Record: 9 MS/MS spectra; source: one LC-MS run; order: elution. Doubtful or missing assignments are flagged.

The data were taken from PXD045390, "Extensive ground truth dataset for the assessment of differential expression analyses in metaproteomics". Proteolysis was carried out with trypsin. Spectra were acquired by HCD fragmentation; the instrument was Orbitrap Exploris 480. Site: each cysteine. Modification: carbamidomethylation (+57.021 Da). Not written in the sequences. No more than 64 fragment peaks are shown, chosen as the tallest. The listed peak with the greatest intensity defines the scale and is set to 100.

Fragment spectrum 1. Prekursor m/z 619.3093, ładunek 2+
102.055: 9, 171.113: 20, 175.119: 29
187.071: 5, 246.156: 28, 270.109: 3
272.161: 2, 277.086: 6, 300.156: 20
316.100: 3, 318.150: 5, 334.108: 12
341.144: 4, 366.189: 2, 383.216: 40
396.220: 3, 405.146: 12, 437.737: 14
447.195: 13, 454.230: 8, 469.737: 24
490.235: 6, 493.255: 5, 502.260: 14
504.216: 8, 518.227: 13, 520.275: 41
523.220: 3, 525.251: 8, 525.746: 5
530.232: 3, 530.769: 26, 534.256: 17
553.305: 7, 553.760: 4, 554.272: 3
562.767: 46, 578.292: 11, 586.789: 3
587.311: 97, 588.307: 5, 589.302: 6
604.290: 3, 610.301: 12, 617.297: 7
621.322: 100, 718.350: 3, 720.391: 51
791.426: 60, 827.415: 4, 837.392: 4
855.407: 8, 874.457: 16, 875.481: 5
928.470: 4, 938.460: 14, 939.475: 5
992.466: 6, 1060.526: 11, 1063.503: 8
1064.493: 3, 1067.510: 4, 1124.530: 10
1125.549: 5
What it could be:
* IGEM[Oxidation]AVTHHAR (0.99)
Bond coverage: 10 of 10
What each peak is: 102.055: immonium E, 171.113: b2, 175.119: y1, 187.071: internal GE, 246.156: y2, 272.161: a3, 277.086: internal EM[Oxidation], 300.156: b3, 316.100: internal GEM[Oxidation]-H2O, 318.150: internal M[Oxidation]AV, 334.108: internal GEM[Oxidation], 366.189: y3-NH3, 383.216: y3, 396.220: y7²⁺, 405.146: internal GEM[Oxidation]A, 437.737: y8-CH4SO²⁺, 447.195: b4, 454.230: b5-CH4SO, 469.737: y8²⁺, 490.235: a5, 502.260: y9-CH4SO²⁺, 518.227: b5, 520.275: y4, 525.251: y9-H2O²⁺, 525.746: y9-NH3²⁺, 530.769: y10-CH4SO²⁺, 534.256: y9²⁺, 553.760: y10-H2O²⁺, 562.767: y10²⁺, 587.311: precursor-CH4SO²⁺, 589.302: a6, 604.290: y5-NH3, 610.301: precursor-H2O²⁺, 617.297: b6, 621.322: y5, 718.350: b7, 720.391: y6, 791.426: y7, 827.415: a8, 837.392: b8-H2O, 855.407: b8, 928.470: b9-CH4SO, 938.460: y8, 992.466: b9, 1060.526: y10-CH4SO, 1063.503: b10, 1067.510: y9, 1124.530: y10

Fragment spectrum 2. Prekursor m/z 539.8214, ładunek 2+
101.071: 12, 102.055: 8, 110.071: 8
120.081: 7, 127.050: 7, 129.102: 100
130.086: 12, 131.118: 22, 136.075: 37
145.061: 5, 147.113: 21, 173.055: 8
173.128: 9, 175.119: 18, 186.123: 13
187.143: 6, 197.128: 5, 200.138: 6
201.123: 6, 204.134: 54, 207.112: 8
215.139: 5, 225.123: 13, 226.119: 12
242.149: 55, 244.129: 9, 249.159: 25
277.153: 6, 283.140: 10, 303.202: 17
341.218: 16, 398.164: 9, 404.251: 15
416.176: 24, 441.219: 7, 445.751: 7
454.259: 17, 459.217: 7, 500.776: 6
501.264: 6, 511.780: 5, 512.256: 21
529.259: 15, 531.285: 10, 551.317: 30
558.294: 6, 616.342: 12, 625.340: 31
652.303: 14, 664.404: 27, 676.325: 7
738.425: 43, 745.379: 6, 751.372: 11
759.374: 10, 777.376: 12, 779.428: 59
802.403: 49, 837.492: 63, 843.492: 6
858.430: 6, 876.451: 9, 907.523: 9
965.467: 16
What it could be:
* LQVLLAHER (0.99)
Bond coverage: 6 of 8
What each peak is: 101.071: immonium Q, 102.055: immonium E, 110.071: immonium H, 175.119: y1, 225.123: b2-NH3, 242.149: b2, 341.218: b3, 441.219: y3, 512.256: y4, 625.340: y5, 738.425: y6, 837.492: y7
Probable second peptide in the scan: GDKDIFTVGK, charge 2, m/z 540.29; its peaks: 147.113: y1, 173.055: b2, 204.134: y2, 303.202: y3, 404.251: y4, 416.176: b4, 529.259: b5, 551.317: y5, 664.404: y6, 676.325: b6, 777.376: b7, 779.428: y7, 907.523: y8

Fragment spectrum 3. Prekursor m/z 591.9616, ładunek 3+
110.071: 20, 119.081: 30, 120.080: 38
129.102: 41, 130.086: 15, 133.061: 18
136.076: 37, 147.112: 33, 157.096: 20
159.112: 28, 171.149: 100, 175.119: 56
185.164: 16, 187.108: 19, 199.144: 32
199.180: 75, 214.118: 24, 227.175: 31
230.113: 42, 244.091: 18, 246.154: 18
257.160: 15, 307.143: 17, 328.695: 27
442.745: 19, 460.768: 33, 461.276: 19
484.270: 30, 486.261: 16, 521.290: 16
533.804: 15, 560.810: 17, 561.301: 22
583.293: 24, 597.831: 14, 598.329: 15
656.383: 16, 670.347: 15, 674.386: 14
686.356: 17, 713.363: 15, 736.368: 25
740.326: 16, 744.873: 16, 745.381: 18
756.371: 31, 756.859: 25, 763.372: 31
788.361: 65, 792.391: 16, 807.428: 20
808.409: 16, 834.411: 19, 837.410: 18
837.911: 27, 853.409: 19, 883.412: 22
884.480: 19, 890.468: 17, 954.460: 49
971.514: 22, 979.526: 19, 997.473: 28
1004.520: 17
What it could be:
* VVSEAM[Oxidation]HGCIISDALR (0.90)
Bond coverage: 7 of 15
Protein match: Exopolysaccharide glucosyl ketal-pyruvate-transferase (pssM, Q9FCP2)
Protein positions: 164-179
What each peak is: 110.071: immonium H, 171.149: a2, 175.119: y1, 199.144: b2, 328.695: y6-H2O²⁺, 486.261: b5, 561.301: y5, 656.383: y6-H2O, 674.386: y6, 756.371: y14-CH4SO²⁺, 763.372: b8-CH4SO, 788.361: y14²⁺, 837.911: y15²⁺, 1004.520: y9

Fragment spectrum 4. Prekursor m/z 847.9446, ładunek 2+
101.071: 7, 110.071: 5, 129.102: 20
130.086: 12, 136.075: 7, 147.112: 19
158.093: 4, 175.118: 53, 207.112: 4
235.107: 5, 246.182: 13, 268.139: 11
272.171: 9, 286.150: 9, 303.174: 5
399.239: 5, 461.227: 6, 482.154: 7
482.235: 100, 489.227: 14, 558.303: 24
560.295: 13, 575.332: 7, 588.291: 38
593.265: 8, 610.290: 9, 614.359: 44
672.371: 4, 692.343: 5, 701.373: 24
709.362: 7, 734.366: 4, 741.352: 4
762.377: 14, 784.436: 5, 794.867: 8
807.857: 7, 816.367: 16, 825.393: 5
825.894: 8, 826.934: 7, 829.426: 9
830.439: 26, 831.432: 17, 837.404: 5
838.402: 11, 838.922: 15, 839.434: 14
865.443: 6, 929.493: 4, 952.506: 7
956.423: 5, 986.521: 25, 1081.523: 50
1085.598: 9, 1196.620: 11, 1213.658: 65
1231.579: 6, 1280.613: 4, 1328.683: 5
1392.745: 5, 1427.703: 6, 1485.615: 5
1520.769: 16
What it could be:
* [Gln->pyro-Glu]-QRVDQVGVSEPTIQR (0.99)
Bond coverage: 10 of 14
What each peak is: 101.071: immonium Q, 158.093: y1-NH3, 175.118: y1, 268.139: b2, 286.150: y2-NH3, 303.174: y2, 399.239: y3-NH3, 482.235: b4, 593.265: b5-NH3, 610.290: b5, 614.359: y5, 692.343: b6-NH3, 709.362: b6, 830.439: y7, 839.434: precursor-NH3²⁺, 865.443: b8, 929.493: y8, 986.521: y9, 1081.523: b10, 1085.598: y10, 1196.620: y11-NH3, 1213.658: y11, 1328.683: y12, 1520.769: b14

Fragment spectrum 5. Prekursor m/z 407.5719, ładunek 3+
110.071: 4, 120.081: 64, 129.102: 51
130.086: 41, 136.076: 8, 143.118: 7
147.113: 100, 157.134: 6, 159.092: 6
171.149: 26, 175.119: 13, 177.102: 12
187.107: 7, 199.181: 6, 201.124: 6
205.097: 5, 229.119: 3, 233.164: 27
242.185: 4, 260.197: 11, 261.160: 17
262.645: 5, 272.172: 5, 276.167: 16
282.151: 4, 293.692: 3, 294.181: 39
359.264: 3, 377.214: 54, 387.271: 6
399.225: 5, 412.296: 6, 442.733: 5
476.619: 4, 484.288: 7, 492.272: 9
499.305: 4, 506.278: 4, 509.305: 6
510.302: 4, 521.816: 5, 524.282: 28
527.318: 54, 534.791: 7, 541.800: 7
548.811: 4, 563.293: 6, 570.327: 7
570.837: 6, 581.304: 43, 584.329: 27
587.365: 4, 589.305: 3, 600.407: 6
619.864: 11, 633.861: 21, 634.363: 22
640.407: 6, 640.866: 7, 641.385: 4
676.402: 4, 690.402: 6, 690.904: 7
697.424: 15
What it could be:
* KLGIDLGFTTR (0.50)
* KLGIDIGFTTR (0.50)
These differ only by I and L, which have the same mass.
What each peak is for the first candidate: 120.081: immonium F, 175.119: y1, 242.185: b2, 262.645: y4²⁺, 276.167: y2, 282.151: y5-H2O²⁺, 377.214: y3, 399.225: internal LGID, 412.296: b4, 509.305: b5-H2O, 524.282: y4, 527.318: b5, 563.293: y5-H2O, 581.304: y5, 640.407: b6, 697.424: b7

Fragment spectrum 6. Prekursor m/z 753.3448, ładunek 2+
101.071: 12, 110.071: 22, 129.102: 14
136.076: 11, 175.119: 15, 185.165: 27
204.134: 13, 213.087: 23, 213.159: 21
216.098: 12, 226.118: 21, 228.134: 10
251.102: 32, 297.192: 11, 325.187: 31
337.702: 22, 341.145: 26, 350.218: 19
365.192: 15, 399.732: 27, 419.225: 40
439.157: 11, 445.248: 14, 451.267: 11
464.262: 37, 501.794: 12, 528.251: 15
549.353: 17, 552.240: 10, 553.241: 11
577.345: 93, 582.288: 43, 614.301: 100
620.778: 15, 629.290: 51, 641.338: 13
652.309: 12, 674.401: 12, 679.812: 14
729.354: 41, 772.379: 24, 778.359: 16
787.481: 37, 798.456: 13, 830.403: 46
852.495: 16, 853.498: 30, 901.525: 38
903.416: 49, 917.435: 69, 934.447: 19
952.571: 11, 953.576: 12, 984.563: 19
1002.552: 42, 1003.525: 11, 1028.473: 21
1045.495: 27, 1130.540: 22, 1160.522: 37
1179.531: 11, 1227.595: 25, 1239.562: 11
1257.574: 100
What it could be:
* DYPGAVMMITHDR (0.99)
Bond coverage: 7 of 12
What each peak is: 110.071: immonium H, 136.076: immonium Y, 175.119: y1, 251.102: a2, 528.251: y4, 614.301: y11²⁺, 641.338: y5, 772.379: y6, 903.416: y7, 1130.540: y10, 1227.595: y11
Probable second peptide in the scan: LVHNLPLNTPDQSTFYGGTGK, charge 3, m/z 753.72; its peaks: 204.134: y2, 213.159: b2, 350.218: b3, 419.225: y5, 464.262: b4, 577.345: b5, 582.288: y6, 674.401: b6, 729.354: y7, 787.481: b7, 830.403: y8, 901.525: b8, 917.435: y9, 1045.495: y10, 1160.522: y11, 1257.574: y12

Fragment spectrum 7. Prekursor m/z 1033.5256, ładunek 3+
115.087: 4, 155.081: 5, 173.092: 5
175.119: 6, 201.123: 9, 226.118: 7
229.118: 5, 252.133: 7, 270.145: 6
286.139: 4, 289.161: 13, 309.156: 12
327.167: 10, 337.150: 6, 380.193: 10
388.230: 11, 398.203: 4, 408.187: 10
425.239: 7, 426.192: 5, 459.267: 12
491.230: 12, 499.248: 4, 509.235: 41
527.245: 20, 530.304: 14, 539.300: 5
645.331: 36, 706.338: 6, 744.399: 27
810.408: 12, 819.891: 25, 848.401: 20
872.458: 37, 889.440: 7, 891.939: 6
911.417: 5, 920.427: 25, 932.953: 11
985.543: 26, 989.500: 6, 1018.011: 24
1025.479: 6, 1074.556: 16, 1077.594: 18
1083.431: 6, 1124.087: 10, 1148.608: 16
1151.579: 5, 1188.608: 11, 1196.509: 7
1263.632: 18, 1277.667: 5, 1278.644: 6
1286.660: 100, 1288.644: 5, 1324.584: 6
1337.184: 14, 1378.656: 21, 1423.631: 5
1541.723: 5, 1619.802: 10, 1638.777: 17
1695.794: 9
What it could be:
* EAGPATPVEVLGLSGTPQAGDKFAVVESESR (0.90)
Bond coverage: 12 of 30
What each peak is: 173.092: a2, 175.119: y1, 226.118: internal AGP, 252.133: internal PAT-H2O, 270.145: internal PAT, 309.156: internal TPQ-H2O, 327.167: internal TPQ, 337.150: b4-H2O, 398.203: a5, 408.187: b5-H2O, 425.239: internal PVEV, 426.192: b5, 499.248: a6, 509.235: b6-H2O, 527.245: b6, 706.338: y6, 810.408: y15²⁺, 889.440: y17²⁺, 932.953: y18²⁺, 989.500: y19²⁺, 1018.011: y20²⁺, 1074.556: y21²⁺, 1124.087: y22²⁺, 1188.608: y23²⁺, 1277.667: y25-H2O²⁺, 1286.660: y25²⁺, 1337.184: y26²⁺, 1619.802: y15
Probable second peptide in the scan: DIGSGPYDDYLQVDAAVNR, charge 2, m/z 1034.49; its peaks: 229.118: b2, 286.139: b3, 289.161: y2, 388.230: y3, 459.267: y4, 530.304: y5, 645.331: y6, 744.399: y7, 872.458: y8, 985.543: y9, 1083.431: b10, 1148.608: y10, 1196.509: b11, 1263.632: y11, 1378.656: y12, 1423.631: b13, 1541.723: y13, 1638.777: y14, 1695.794: y15

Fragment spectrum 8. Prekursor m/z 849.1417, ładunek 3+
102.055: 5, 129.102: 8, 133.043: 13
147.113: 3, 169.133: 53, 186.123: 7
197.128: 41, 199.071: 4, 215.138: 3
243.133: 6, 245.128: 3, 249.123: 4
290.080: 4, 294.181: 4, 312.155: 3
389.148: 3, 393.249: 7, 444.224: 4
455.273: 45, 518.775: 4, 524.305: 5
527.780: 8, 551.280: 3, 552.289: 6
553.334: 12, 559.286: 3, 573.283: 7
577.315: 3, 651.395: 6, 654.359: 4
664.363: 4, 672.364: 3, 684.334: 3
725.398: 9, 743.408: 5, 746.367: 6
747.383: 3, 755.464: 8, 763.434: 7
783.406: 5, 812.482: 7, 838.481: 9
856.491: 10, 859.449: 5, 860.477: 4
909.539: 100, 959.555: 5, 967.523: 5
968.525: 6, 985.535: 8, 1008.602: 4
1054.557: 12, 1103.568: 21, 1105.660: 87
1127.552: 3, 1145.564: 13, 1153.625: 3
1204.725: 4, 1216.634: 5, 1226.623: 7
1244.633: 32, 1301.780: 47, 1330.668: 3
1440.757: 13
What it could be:
* EFGKPLAIECVPVPVPGPGEILVK (0.99)
Bond coverage: 14 of 23
What each peak is: 102.055: a1, 129.102: y1-H2O, 133.043: immonium C(cam), 147.113: y1, 169.133: internal VP-CO, 186.123: internal GK, 197.128: internal VP, 215.138: internal IE-CO, 243.133: internal IE, 249.123: a2, 290.080: internal EC, 294.181: internal PVP, 389.148: internal ECV, 393.249: internal VPVP, 444.224: b4-H2O, 455.273: y9²⁺, 524.305: internal PLAIE, 551.280: internal PGPGEI, 553.334: y11²⁺, 559.286: b5, 573.283: b10²⁺, 651.395: y13²⁺, 654.359: b6-H2O, 672.364: b6, 684.334: internal PLAIEC, 725.398: b7-H2O, 743.408: b7, 755.464: y7, 812.482: y8, 838.481: b8-H2O, 856.491: b8, 909.539: y9, 967.523: b9-H2O, 968.525: b9-H2O 13C, 985.535: b9, 1008.602: y10, 1105.660: y11, 1127.552: b10-H2O, 1145.564: b10, 1204.725: y12, 1216.634: a11, 1226.623: b11-H2O, 1244.633: b11, 1301.780: y13, 1440.757: b13

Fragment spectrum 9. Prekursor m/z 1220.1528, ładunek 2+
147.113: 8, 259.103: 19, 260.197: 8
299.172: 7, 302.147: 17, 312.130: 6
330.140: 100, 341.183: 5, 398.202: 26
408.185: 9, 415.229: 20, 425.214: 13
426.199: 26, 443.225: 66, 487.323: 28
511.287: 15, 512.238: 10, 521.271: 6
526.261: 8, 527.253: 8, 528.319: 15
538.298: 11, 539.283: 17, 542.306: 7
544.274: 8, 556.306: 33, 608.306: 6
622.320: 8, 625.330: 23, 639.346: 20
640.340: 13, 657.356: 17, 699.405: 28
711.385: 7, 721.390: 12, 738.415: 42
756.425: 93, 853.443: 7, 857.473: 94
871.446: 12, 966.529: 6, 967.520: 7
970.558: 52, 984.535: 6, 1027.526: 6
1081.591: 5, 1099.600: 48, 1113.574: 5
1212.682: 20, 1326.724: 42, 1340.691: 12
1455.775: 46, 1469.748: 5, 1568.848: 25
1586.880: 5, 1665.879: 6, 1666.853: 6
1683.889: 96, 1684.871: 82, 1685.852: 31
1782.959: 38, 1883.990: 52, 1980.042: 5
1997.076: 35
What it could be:
* GSNAILTVDLENLEITGPDGGLIK (0.99)
Bond coverage: 18 of 23
What each peak is: 147.113: y1, 259.103: b3, 260.197: y2, 299.172: internal NAI, 302.147: a4, 312.130: b4-H2O, 330.140: b4, 415.229: a5, 425.214: b5-H2O, 426.199: b5-NH3, 443.225: b5, 487.323: y5, 538.298: b6-H2O, 539.283: b6-NH3, 556.306: b6, 639.346: b7-H2O, 657.356: b7, 699.405: y7, 738.415: b8-H2O, 756.425: b8, 853.443: b9-H2O, 857.473: y9, 871.446: b9, 966.529: b10-H2O, 970.558: y10, 984.535: b10, 1081.591: y11-H2O, 1099.600: y11, 1113.574: b11, 1212.682: y12, 1326.724: y13, 1340.691: b13, 1455.775: y14, 1469.748: b14, 1568.848: y15, 1665.879: b16-H2O, 1666.853: b16-NH3, 1683.889: b16, 1782.959: y17, 1883.990: y18, 1980.042: y19-NH3, 1997.076: y19